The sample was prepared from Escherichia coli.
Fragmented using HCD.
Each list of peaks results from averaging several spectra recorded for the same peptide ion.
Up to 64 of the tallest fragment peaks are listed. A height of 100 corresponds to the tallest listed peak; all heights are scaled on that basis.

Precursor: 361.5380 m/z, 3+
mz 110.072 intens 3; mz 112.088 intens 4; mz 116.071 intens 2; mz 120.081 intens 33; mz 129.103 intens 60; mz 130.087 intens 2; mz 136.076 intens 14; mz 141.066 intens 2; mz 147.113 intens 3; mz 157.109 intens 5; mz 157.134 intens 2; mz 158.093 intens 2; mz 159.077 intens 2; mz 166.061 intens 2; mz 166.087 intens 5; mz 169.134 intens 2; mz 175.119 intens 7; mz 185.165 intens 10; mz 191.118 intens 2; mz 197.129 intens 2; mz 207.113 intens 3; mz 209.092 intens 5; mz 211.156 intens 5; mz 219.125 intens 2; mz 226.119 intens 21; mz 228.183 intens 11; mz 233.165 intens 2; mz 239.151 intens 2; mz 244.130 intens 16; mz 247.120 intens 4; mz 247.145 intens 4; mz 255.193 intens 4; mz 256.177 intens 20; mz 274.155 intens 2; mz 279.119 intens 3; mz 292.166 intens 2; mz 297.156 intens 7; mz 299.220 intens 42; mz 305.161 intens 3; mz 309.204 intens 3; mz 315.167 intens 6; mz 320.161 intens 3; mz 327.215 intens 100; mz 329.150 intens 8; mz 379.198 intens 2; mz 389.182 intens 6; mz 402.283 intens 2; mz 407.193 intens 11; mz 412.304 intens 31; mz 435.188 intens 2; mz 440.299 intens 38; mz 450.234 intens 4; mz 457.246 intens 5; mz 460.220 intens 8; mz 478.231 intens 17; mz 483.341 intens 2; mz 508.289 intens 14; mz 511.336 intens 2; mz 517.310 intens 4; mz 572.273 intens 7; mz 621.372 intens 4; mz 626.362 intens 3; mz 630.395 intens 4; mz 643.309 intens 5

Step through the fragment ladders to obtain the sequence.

The precursor at m/z 361.5380 with charge 3+ has a neutral mass of 1081.592 Da.

Series: y; read from: C-terminus; start: water plus a proton (19.018):
y1 166.087: +147.069 = F
y2 329.150: +163.063 = Y
y3 457.246: +128.096 = K
y4 572.273: +115.027 = D
y5 643.309: +71.036 = A
Last y ion to whole peptide (MH+): 439.29 = unidentified residues

Beginning at a proton (1.007), read the b ions from the N-terminus:
b2 256.177: +255.170 = possibly R + V
b3 327.215: +71.038 = A
b4 440.299: +113.084 = L/I
b5 511.336: +71.037 = A
b6 626.362: +115.026 = D
Subtracting water and the last b ion from MH+: 438.23 = unidentified residues

From these steps alone: [255.170 Da]ALADKYF. Each L may be isoleucine.

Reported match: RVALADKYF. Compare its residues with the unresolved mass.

255.170 = RV (calculated 255.170)
Calculated mass 1081.592 Da; observed 1081.592 Da.

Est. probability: 99%
Peaks accounted for: 112.09 [immonium R-NH3] | 120.08 [b2-NH3(2+)] | 136.08 [immonium Y] | 166.09 [y1] | 228.18 [a2] | 239.15 [b2-NH3] | 244.13 [int DK] | 256.18 [b2] | 292.17 [int KY] | 299.22 [a3] | 309.20 [b3-H2O] | 315.17 [int ADK] | 327.22 [b3] | 329.15 [y2] | 407.19 [int DKY] | 412.30 [a4] | 440.30 [b4] | 457.25 [y3] | 478.23 [int ADKY] | 483.34 [a5] | 511.34 [b5] | 572.27 [y4] | 626.36 [b6] | 643.31 [y5]